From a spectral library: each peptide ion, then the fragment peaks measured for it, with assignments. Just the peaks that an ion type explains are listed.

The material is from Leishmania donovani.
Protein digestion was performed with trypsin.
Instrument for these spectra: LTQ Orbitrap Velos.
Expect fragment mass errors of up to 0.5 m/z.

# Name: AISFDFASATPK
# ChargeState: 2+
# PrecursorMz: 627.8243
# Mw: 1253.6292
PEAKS
185.14 [112] b(2), 244.13 [142] y(2) or a(3)
272.13 [72] b(3), 345.24 [255] y(3)
399.27 [31] y(4)-NH3, 401.24 [78] b(4)-H2O
419.26 [31] b(4), 485.36 [65] y(5)-H2O
503.41 [208] y(5), 516.17 [64] b(5)-H2O
534.37 [65] b(5), 574.41 [186] y(6)
663.35 [31] b(6)-H2O, 681.35 [34] b(6)
721.46 [220] y(7), 734.31 [48] b(7)-H2O
752.42 [88] b(7), 818.50 [103] y(8)-H2O
821.37 [40] b(8)-H2O, 836.42 [299] y(8)
837.48 [46] y(8) isotope, 892.43 [203] b(9)-H2O
910.42 [253] b(9), 965.48 [50] y(9)-H2O
983.51 [155] y(9), 993.56 [116] b(10)-H2O
1011.39 [202] b(10), 1012.35 [34] b(10) isotope
1052.49 [167] y(10)-H2O, 1070.53 [999] y(10)
//
Confidence: 99%